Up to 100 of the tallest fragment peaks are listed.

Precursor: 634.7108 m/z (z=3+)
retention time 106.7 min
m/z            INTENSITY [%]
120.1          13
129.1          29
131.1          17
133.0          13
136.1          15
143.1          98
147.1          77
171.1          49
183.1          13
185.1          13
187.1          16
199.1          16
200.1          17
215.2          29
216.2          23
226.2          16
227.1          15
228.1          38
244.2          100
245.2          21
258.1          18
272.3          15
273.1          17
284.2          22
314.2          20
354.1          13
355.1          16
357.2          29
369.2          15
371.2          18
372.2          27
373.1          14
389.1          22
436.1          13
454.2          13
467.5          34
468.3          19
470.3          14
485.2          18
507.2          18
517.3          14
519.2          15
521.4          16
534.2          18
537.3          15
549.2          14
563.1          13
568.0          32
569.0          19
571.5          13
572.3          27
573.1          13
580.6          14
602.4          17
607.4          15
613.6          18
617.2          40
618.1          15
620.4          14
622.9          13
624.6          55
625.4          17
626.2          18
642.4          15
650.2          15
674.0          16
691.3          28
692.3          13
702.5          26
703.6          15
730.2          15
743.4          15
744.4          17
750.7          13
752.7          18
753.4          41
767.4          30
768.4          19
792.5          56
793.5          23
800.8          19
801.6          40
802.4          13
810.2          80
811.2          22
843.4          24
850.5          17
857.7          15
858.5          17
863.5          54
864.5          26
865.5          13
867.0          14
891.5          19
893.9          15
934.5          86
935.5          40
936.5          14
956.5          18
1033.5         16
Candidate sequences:
1) GLINTGVLTVAAGQHLLPK (prob. 99%)
Modifications: none; Molecular formula: C86H148N24O24; Calculated monoisotopic mass: 1901.1098 Da; Precursor error: +0.4 ppm; Matched intensity: 44%; Bond coverage: 16 of 18; Source protein: Lysine-specific histone demethylase 1B (Kdm1b, Q8CIG3); Position in protein: 366-384; Order taken from the database: G1-L2, G13-Q14
What each peak is: y2 at 244.2; a2 at 143.1; y9 at 934.5; y16^2+ at 810.2; y1 at 147.1; y7 at 792.5; y12^2+ at 624.6; y8 at 863.5; b2 at 171.1; y15^2+ at 753.4; y9 M+1 at 935.5; y9^2+ at 467.5; y11^2+ at 568.0; y3 at 357.2; y1-H2O at 129.1; y14^2+ at 702.5; y8 M+1 at 864.5; y7 M+1 at 793.5; b3 at 284.2; y10 at 1033.5; y13^2+ at 674.0; y2-H2O at 226.2; y5 at 607.4; y4 at 470.3; y10^2+ at 517.3

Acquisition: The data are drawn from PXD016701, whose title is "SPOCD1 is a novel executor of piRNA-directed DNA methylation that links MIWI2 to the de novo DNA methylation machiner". The analysed material came from Mus musculus. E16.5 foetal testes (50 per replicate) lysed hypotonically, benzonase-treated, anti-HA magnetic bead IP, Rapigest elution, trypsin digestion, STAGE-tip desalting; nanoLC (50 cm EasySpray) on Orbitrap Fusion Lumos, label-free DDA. Sample details: material: foetal testis; time: embryonic day 16.5; genotype: Spocd1 HA-tagged (Spocd1HA/+); treatment: benzonase; extract: anti-HA immunoprecipitation. Digestion enzyme: trypsin. Mass spectrometer: Orbitrap Fusion Lumos. Fragmentation method: HCD. Fragment tolerance: 0.5 m/z.